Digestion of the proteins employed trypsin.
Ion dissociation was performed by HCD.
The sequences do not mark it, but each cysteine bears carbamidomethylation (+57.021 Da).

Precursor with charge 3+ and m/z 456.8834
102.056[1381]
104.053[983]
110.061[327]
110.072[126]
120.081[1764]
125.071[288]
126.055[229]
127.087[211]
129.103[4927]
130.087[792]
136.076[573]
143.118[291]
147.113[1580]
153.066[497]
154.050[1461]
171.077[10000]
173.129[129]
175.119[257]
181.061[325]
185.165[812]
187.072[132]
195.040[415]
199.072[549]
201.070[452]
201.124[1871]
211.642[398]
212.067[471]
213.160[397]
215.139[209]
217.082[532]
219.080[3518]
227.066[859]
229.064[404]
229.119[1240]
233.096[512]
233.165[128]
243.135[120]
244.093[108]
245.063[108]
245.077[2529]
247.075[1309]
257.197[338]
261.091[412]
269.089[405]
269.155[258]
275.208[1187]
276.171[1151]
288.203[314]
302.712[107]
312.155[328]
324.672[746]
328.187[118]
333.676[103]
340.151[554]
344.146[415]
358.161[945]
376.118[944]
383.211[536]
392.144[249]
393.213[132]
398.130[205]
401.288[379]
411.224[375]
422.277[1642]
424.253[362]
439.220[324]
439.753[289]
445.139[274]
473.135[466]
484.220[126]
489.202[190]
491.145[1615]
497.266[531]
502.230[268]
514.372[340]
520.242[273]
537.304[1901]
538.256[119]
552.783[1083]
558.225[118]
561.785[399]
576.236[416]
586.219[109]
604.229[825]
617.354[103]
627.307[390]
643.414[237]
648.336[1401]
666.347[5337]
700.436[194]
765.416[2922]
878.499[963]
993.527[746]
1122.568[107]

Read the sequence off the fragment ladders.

At charge 3+, a precursor m/z of 456.8834 gives a neutral mass of 1367.628 Da.

y fragments, read from the C-terminus, starting with one water and one proton (19.018):
y1 147.113: +128.095 = K
y2 275.208: +128.095 = K
y3 422.277: +147.069 = F
y4 537.304: +115.027 = D
y5 666.347: +129.043 = E
y6 765.416: +99.069 = V
y7 878.499: +113.083 = L/I
y8 993.527: +115.028 = D
y9 1122.568: +129.041 = E
Whole peptide (MH+) minus the last y ion: 246.07 = perhaps D + M (order unknown)

The b series goes from the N-terminus, and its starting value is a proton (1.007):
b2 247.075: +246.068 = perhaps D + M (order unknown)
b3 376.118: +129.043 = E
b4 491.145: +115.027 = D
b5 604.229: +113.084 = L/I

Together the steps give <246.068>EDLVEDFKK, with each open stretch written as its mass. Each L may be isoleucine.

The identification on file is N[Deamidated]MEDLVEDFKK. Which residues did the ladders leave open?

N[Deamidated]M accounts for the 246.068 gap (calc. 246.067).
The whole peptide comes to 1367.628 Da, against 1367.628 measured.

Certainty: 0.99
Ion assignments: 102.056 E immonium | 104.053 M immonium | 120.081 F immonium | 129.103 y1-H2O | 130.087 y1-NH3 | 147.113 y1 | 185.165 int(LV-CO) | 201.124 int(DL-CO) | 211.642 y3(2+) | 213.160 int(LV) | 217.082 int(ED-CO) | 219.080 a2 | 227.066 int(ED-H2O) | 229.064 b2-H2O | 229.119 int(DL) | 233.096 int(ME-CO) | 245.077 int(ED) | 247.075 b2 | 257.197 y2-H2O | 261.091 int(ME) | 269.155 y4(2+) | 275.208 y2 | 276.171 int(FK) | 324.672 y5-H2O(2+) | 328.187 int(DLV) | 333.676 y5(2+) | 340.151 int(EDL-H2O) | 344.146 int(VED) | 358.161 int(EDL) | 376.118 b3 | 383.211 y6(2+) | 392.144 int(EDF) | 422.277 y3 | 439.753 y7(2+) | 473.135 b4-H2O | 489.202 int(MEDL) | 491.145 b4 | 497.266 y8(2+) | 520.242 int(EDFK) | 537.304 y4 | 552.783 y9-H2O(2+) | 561.785 y9(2+) | 576.236 a5 | 586.219 b5-H2O | 604.229 b5 | 627.307 y10(2+) | 648.336 y5-H2O | 666.347 y5 | 765.416 y6 | 878.499 y7 | 993.527 y8 | 1122.568 y9